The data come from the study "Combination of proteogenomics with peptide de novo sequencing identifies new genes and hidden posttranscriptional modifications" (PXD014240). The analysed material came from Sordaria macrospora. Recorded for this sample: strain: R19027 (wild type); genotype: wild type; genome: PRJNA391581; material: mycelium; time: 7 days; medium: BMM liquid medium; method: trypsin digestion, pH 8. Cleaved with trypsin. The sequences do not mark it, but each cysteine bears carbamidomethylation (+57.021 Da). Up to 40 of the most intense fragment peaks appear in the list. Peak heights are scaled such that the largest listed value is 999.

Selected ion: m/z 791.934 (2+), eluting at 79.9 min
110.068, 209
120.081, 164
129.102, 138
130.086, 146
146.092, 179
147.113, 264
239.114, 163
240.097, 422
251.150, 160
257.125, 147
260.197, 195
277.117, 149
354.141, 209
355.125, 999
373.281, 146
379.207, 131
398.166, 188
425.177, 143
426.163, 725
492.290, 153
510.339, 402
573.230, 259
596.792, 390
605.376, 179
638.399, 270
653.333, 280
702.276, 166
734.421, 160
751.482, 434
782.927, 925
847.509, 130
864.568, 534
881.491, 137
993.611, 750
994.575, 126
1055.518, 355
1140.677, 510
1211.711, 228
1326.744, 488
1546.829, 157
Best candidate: QQDAFELLQHLIK
Estimated probability: 99%
PTMs: none; Chemical formula: C72H115N19O21; Theoretical neutral mass: 1581.8515 Da; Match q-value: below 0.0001; Species: Sordaria macrospora; Neutral mass: 1581.853 Da
What each peak is:
  355.13 b3-NH3
  782.93 precursor-H2O++
  993.61 y8
  426.16 b4-NH3
  864.57 y7
  1140.68 y9
  1326.74 y11
  751.48 y6
  240.10 b2-NH3
  510.34 y4
  596.79 b10-H2O++
  1055.52 b9-H2O
  653.33 b11-H2O++
  638.40 y5
  147.11 y1
  573.23 b5-NH3
  1211.71 y10
  354.14 b3-H2O
  260.20 y2
  702.28 b6-NH3
  120.08 imm. F
  239.11 b2-H2O
  251.15 internal HL
  492.29 internal LLQH
  277.12 internal FE
  257.13 b2
  130.09 y1-NH3
  373.28 y3
  425.18 b4-H2O
  129.10 y1-H2O
  379.21 internal LQH